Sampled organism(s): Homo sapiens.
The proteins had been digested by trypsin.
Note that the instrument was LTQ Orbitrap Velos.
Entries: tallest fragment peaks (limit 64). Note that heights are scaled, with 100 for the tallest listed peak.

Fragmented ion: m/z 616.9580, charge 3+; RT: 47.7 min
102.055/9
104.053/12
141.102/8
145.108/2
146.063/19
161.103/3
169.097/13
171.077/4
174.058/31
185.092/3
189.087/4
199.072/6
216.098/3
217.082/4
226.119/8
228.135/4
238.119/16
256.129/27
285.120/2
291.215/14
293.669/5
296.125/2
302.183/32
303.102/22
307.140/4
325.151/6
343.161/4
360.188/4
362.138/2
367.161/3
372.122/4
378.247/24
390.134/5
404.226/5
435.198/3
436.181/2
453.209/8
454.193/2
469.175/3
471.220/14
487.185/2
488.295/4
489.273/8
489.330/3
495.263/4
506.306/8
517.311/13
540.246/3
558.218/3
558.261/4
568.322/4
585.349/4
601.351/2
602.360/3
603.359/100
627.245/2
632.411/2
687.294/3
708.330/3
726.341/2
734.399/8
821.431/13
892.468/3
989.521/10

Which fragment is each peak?
291.215 = y1, 378.247 = y2, 506.306 = y3, 603.359 = y4, 302.183 = y4^2, 734.399 = y5, 821.431 = y6, 892.468 = y7, 989.521 = y8, 495.263 = y8^2, 174.058 = b1, 303.102 = b2, 390.134 = b3, 487.185 = b4, 558.218 = b5, 488.295 = y3-18, 585.349 = y4-18, 293.669 = y4-17^2, 372.122 = b3-18, 469.175 = b4-18, 627.245 = b6-18, 146.063 = a1, 362.138 = a3, 141.102 = internal-PA-28, 169.097 = internal-PA, 185.092 = internal-SP, 189.087 = internal-ES-28, 199.072 = internal-ES-18, 216.098 = internal-SQ, 217.082 = internal-ES, 226.119 = internal-QP, 238.119 = internal-SPA-18, 256.129 = internal-SPA, 343.161 = internal-SPAS, 471.220 = internal-PASSQ, 102.055 = immonium E, 104.053 = immonium M, 145.108 = whole tag

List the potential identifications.
(+42.01)-MESPASSQPASMPQSK(+144.10) [99%]

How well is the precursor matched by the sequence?
Calculation gives m/z 616.9578, hence an error of +0.3 ppm.

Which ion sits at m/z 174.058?
You are looking at b1 at m/z 174.058, which corresponds to the first residue (M), charge 1+.

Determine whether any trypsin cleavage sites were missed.
None present.

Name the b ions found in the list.
b1, b2, b3, b4 and b5.